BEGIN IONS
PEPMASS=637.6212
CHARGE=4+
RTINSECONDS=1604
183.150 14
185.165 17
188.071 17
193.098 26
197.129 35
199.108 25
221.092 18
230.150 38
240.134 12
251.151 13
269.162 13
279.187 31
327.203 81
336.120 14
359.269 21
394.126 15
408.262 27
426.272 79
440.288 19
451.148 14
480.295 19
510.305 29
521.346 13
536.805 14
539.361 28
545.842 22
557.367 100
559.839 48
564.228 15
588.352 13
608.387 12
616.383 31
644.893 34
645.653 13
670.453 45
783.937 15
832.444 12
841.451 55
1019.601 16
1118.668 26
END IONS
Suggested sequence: KTHLKGPTGVVIGYDDPVLPTKVL [very high]
Modifications: none
Formula: C118H195N29O33
Intensity explained: 83%
Backbone bonds with an ion: 12 of 23
Species: Nitrospira moscoviensis
Observed mass: 2546.456 Da
Interpreted peaks:
GY-CO internal: 193.10
PV internal: 197.13
PT internal: 199.11
GY internal: 221.09
b2: 230.15
HL internal: 251.15
y5^2: 279.19
PTK internal: 327.20
GYD internal: 336.12
y3: 359.27
YDD internal: 394.13
PTKV internal: 426.27
LPTK internal: 440.29
GYDD internal: 451.15
b4: 480.30
b10^2: 510.31
y5-H2O: 539.36
y5: 557.37
b11^2: 559.84
b5: 608.39
b12^2: 616.38
b13^2: 644.89
y6: 670.45
b15^2: 783.94
b16-H2O^2: 832.44
b16^2: 841.45
b10: 1019.60
b11: 1118.67

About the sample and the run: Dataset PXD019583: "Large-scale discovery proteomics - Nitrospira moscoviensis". This one is from Nitrospira moscoviensis. The digestion used chymotrypsin. Acquisition instrument: Q Exactive.